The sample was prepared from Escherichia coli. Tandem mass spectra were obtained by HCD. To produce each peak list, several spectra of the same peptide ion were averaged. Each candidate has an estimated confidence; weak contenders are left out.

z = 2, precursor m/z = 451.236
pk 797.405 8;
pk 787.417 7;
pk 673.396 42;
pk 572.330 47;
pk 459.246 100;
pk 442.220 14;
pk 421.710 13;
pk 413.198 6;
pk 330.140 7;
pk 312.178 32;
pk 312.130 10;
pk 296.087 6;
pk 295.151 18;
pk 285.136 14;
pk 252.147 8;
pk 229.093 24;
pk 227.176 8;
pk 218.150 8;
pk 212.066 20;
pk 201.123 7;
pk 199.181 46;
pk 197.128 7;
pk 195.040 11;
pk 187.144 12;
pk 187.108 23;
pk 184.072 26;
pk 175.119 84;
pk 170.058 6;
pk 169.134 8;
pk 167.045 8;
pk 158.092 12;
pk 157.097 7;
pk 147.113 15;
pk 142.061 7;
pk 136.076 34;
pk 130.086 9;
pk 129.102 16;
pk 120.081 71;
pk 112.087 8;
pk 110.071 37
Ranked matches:
1) NNTIFHR [99%]
Molecular formula: C39H60N14O11
Monoisotopic mass: 900.4566 Da
Intensity explained: 58%
Bond coverage: 6 of 6
Protein match: Peptidyl-prolyl cis-trans isomerase B (ppiB, P23869)
Peaks accounted for: 175.119 y1 +R | 312.178 y2 +H | 459.246 y3 +F | 572.330 y4 +I | 787.417 y6 +NT | 229.093 b2 +NN | 330.140 b3 +T | 158.092 y1-NH3 | 295.151 y2-NH3 | 212.066 b2-NH3 | 312.130 b3-H2O | 285.136 internal FH | 110.071 imm H | 112.087 imm R-NH3 | 120.081 imm F